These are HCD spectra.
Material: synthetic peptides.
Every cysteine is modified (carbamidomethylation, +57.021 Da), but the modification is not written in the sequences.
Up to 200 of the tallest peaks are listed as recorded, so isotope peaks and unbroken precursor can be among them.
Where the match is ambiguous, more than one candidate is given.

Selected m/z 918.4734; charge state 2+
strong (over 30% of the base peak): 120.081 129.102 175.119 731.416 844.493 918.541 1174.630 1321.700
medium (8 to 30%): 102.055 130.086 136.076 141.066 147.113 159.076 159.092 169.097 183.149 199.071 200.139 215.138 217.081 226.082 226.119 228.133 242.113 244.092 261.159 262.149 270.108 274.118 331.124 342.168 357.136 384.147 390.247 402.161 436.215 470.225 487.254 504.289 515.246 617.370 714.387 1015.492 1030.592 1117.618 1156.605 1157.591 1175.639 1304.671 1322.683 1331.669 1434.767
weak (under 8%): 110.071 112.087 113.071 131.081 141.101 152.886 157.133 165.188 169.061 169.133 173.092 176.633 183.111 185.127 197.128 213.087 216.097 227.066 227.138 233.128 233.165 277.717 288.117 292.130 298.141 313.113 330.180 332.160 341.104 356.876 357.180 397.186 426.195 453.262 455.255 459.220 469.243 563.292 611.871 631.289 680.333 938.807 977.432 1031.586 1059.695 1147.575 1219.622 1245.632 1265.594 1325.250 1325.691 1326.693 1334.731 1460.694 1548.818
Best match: ASENLFGSWLNLNKSR (0.99)
Modifications: none; Mass error: -0.2 ppm; Bond coverage: 14 of 15
What each peak is: 102.055 (Imm-E) | 112.087 (Imm-R-NH3) | 120.081 (Imm-F) | 131.081 (a2) | 141.066 (b2-H2O) | 159.076 (b2) | 159.092 (Imm-W) | 175.119 (y1) | 199.071 (internal-SE-H2O) | 200.139 (internal-NL-CO) | 216.097 (internal-EN-CO) | 217.081 (internal-SE) | 226.082 (internal-EN-H2O) | 228.133 (internal-NL) | 233.165 (internal-LF-CO) | 244.092 (internal-EN) | 261.159 (internal-LF) | 262.149 (y2) | 270.108 (b3-H2O) | 274.118 (internal-SW) | 288.117 (b3) | 292.130 (internal-FGS) | 313.113 (internal-SEN-H2O) | 331.124 (internal-SEN) | 384.147 (b4-H2O) | 390.247 (y3) | 402.161 (b4) | 487.254 (y4-NH3) | 504.289 (y4) | 515.246 (b5) | 617.370 (y5) | 714.387 (y6-NH3) | 731.416 (y6) | 844.493 (y7) | 1030.592 (y8) | 1117.618 (y9) | 1156.605 (y10-H2O) | 1157.591 (y10-NH3) | 1174.630 (y10) | 1175.639 (y10 isotope) | 1304.671 (y11-NH3) | 1321.700 (y11) | 1434.767 (y12) | 1548.818 (y13)